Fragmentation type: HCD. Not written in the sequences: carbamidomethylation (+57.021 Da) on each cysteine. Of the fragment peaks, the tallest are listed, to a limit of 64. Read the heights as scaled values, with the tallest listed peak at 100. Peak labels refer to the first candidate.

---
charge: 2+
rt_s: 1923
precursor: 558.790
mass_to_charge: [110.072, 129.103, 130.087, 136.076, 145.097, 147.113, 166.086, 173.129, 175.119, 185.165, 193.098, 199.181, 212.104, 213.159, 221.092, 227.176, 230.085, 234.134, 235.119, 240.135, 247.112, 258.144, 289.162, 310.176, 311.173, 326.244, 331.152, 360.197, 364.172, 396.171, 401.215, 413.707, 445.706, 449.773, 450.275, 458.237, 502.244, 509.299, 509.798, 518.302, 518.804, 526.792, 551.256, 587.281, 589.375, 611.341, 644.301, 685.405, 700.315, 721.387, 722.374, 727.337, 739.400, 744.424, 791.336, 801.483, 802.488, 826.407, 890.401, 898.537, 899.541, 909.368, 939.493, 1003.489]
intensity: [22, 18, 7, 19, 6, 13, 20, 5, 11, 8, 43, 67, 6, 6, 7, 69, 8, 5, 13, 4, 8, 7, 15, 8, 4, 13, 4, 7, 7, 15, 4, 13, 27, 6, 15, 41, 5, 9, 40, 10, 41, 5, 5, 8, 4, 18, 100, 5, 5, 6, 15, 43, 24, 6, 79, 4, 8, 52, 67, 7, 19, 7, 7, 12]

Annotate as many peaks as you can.
y1 +R (175.119) | y3 +PE (401.215) | y4 +G (458.237) | y5 +E (587.281) | y6 +G (644.301) | y7 +M[+15.9949] (791.336) | y7^2 (396.171) | y8 +V (890.401) | y8^2 (445.706) | y9 +L (1003.489) | y9^2 (502.244) | b2 +IL (227.176) | b3 +V (326.244) | y7-64 (727.337) | y7-64^2 (364.172) | y8-64 (826.407) | y8-64^2 (413.707) | y9-64 (939.493) | a2 (199.181) | precursor-64^2 (526.792) | internal LV-28 (185.165) | internal LV (213.159) | internal VM[+15.9949] (247.112) | internal LVM[+15.9949] (360.197)

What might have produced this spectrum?
  ILVM[+15.9949]GEGPER, confident

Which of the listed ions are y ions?
y1, y3, y4, y5, y6, y7, y8 and y9.

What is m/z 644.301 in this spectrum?
The peak at m/z 644.301 is the ion y6, which here means the last 6 residues (GEGPER), charge 1+.